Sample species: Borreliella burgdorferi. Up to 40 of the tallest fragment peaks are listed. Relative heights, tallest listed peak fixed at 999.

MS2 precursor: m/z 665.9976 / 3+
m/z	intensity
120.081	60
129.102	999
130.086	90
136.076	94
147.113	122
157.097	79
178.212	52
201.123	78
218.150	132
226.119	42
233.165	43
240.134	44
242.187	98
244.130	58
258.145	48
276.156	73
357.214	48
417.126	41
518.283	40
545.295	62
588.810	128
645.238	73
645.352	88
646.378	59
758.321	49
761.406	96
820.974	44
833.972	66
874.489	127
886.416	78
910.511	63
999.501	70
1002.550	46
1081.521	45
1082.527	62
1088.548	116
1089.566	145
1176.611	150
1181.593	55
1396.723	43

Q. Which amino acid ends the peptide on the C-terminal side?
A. Lysine [K].

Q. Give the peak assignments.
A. 147.113 y1 +K, 276.156 y2 +E, 518.283 y4 +IE, 646.378 y5 +K, 761.406 y6 +D, 874.489 y7 +L, 1002.550 y8 +Q, 545.295 y9++ +S, 129.102 y1-H2O, 130.086 y1-NH3, 258.145 y2-H2O, 357.214 int(LDK)

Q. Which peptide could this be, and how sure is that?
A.
1. (ac)-EIDARIS(ph)SQLDKIEEK, strong, 85%
2. (ac)-EIDARISS(ph)QLDKIEEK, very weak, 5%
Positional isomers that this scan does not fully resolve.

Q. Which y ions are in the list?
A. y1, y2, y4, y5, y6, y7, y8 and y9.

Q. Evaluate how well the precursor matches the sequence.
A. With a calculated m/z of 665.9927, the error comes to +7.4 ppm.